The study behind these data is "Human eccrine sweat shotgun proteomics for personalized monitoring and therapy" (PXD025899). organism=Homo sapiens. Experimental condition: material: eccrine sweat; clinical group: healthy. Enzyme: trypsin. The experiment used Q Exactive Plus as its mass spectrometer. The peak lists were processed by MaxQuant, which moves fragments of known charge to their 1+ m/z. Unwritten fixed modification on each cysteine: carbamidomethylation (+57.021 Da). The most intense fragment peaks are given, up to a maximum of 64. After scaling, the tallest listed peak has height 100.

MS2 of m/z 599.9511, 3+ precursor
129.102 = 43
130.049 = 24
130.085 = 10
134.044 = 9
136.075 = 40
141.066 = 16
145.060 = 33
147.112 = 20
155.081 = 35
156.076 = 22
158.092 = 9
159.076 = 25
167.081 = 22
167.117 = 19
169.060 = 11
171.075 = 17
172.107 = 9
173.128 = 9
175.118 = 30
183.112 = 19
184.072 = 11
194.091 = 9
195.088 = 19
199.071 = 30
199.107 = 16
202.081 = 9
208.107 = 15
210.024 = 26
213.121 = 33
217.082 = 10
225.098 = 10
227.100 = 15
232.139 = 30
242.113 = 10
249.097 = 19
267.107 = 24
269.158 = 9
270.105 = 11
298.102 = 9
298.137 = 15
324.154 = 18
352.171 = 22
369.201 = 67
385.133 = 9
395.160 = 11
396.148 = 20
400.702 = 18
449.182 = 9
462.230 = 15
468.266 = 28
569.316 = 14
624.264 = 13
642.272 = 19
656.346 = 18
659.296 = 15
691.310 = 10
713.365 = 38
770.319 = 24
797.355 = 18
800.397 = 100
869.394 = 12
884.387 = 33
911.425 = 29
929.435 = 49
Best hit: CIHTEEVCITSVHGR
P(correct): 0.98
Chemical formula: C73H120N24O25S2; Mass error: +0.9 ppm; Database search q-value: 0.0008; Protein: Cancer/testis antigen 55 (CT55, Q8WUE5); Location: 174-188; Order not shown by the fragments: C1-E6, C8-I9, T10-S11
Fragment assignments: 369.201 y3; 175.118 y1; 232.139 y2; 468.266 y4; 770.319 b6; 352.171 y3-NH3; 656.346 y6; 869.394 b7; 158.092 y1-NH3